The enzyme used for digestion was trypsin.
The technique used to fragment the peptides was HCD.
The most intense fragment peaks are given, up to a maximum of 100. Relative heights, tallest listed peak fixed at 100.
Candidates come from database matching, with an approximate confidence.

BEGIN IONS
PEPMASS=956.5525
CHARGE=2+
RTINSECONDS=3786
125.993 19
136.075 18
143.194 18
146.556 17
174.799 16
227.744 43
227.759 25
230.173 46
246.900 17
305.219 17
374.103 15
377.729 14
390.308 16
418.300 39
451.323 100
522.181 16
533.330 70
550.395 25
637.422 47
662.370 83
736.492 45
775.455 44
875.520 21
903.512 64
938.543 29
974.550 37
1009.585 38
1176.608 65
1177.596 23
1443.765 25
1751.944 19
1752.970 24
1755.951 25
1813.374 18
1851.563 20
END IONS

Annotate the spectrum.
390.308 (a1); 418.300 (b1); 451.323 (y1); 533.330 (b2); 550.395 (y2); 637.422 (y3); 662.370 (b3); 736.492 (y4); 775.455 (b4); 875.520 (a5); 903.512 (b5); 938.543 (y6); 974.550 (b6); 1009.585 (y7); 1176.608 (b8); 1443.765 (b11-H2O)

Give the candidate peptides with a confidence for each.
(+304.21)-LDELQASDVSVK(+304.21)
How sure: 99%
Could also be: none in contention

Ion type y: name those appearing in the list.
y1, y2, y3, y4, y6 and y7.